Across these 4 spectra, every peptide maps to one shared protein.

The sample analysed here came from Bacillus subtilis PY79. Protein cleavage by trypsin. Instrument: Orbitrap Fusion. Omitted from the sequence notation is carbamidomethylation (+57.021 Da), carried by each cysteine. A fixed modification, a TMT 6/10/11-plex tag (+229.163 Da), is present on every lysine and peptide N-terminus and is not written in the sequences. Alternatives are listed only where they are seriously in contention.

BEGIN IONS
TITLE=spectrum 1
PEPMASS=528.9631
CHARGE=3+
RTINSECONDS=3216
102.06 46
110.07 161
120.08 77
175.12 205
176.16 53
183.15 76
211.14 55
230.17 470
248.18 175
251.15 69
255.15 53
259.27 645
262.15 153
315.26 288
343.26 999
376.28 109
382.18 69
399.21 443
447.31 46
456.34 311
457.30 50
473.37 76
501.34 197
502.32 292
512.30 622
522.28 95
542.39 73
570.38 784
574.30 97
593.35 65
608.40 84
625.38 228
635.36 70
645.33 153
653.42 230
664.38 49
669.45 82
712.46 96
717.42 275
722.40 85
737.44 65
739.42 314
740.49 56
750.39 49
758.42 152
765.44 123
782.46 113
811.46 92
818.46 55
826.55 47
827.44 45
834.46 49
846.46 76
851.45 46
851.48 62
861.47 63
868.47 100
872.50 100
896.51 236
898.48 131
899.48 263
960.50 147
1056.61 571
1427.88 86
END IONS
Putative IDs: {"LLNM(+15.99)ENILHSR": "99%"}
Peak identities: 102.06 imm E, 110.07 imm H, 175.12 y1, 230.17 tag ion, 251.15 internal LH, 262.15 y2, 315.26 a1, 343.26 b1, 382.18 y3-NH3, 399.21 y3, 456.34 b2, 512.30 y4, 542.39 a3, 570.38 b3, 625.38 y5, 653.42 b4-CH4SO, 717.42 b4, 722.40 y6-NH3, 739.42 y6, 782.46 b5-CH4SO, 818.46 a5, 846.46 b5, 851.45 y7-NH3, 868.47 y7, 896.51 b6-CH4SO, 960.50 b6

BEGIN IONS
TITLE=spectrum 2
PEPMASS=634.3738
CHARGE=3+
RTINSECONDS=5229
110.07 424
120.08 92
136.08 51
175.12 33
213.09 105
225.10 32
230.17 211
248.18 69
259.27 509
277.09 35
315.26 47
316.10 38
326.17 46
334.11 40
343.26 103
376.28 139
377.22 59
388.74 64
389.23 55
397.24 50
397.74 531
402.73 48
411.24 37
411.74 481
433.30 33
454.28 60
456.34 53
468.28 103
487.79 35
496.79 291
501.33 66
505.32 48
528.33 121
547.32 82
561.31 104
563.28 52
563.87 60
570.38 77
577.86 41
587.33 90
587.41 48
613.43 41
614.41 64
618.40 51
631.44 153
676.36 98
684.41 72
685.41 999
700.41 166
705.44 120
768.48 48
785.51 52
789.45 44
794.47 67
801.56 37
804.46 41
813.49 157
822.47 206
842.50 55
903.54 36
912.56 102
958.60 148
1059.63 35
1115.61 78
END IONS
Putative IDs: {"IDEIIVFHSLEK": "99%"}
Peak identities: 110.07 imm H, 120.08 imm F, 230.17 tag ion, 315.26 a1, 343.26 b1, 376.28 y1, 505.32 y2, 587.33 b3, 618.40 y3, 700.41 b4, 705.44 y4, 813.49 b5, 842.50 y5, 912.56 b6, 1059.63 b7

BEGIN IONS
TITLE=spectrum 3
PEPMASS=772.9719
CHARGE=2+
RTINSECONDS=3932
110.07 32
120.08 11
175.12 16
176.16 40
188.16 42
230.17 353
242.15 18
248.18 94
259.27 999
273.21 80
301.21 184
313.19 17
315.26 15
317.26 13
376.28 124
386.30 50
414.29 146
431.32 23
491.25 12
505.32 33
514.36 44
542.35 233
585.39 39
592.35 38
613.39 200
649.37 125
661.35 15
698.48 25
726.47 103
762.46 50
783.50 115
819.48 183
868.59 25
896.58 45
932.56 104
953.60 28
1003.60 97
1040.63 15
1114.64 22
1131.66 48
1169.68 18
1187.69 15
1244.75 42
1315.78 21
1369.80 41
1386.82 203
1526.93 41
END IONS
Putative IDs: {"ALQALGLGSEK": "99%"}
Peak identities: 230.17 tag ion, 242.15 internal LQ, 273.21 a1, 301.21 b1, 313.19 internal LQA, 376.28 y1, 386.30 a2, 414.29 b2, 505.32 y2, 514.36 a3, 542.35 b3, 585.39 a4, 592.35 y3, 613.39 b4, 649.37 y4, 698.48 a5, 726.47 b5, 762.46 y5, 783.50 b6, 819.48 y6, 868.59 a7, 896.58 b7, 932.56 y7, 953.60 b8, 1003.60 y8, 1040.63 b9, 1114.64 y9-NH3, 1131.66 y9, 1169.68 b10, 1244.75 y10

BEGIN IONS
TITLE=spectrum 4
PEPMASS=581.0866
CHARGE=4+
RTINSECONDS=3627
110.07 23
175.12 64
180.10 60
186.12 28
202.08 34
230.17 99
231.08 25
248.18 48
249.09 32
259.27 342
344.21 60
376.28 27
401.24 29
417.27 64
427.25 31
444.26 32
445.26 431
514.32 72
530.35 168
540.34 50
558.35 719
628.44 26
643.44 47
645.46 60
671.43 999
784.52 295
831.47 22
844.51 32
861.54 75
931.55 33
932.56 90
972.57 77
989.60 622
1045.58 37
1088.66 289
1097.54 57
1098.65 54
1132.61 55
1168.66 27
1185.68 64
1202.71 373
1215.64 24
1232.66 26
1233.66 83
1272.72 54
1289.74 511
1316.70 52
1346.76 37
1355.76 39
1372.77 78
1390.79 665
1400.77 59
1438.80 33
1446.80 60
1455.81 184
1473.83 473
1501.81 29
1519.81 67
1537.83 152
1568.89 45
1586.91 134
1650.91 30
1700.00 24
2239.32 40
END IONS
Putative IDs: {"NTILIM(+15.99)TSNVGASELKR": "99%"}
Peak identities: 175.12 y1, 202.08 internal SN, 230.17 tag ion, 231.08 internal M(+15.99)T-H2O, 249.09 internal M(+15.99)T, 344.21 b1, 417.27 a2, 427.25 b2-H2O, 445.26 b2, 530.35 a3, 540.34 b3-H2O, 558.35 b3, 628.44 y3-NH3, 643.44 a4, 645.46 y3, 671.43 b4, 784.52 b5, 844.51 y5-NH3, 861.54 y5, 931.55 b6, 972.57 y7-NH3, 989.60 y7, 1088.66 y8, 1185.68 y9-NH3, 1202.71 y9, 1272.72 y10-NH3, 1289.74 y10, 1372.77 y11-H2O, 1390.79 y11, 1473.83 y12-CH4SO, 1519.81 y12-H2O, 1537.83 y12, 1586.91 y13-CH4SO, 1650.91 y13, 1700.00 y14-CH4SO

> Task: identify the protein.
Negative regulator of genetic competence ClpC/MecB (clpC, P37571).

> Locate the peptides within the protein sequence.
ALQALGLGSEK (49-59), LLNMENILHSR (499-509), NTILIMTSNVGASELKR (651-667), IDEIIVFHSLEK (705-716).

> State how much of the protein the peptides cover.
51 of 810 residues; coverage 6%.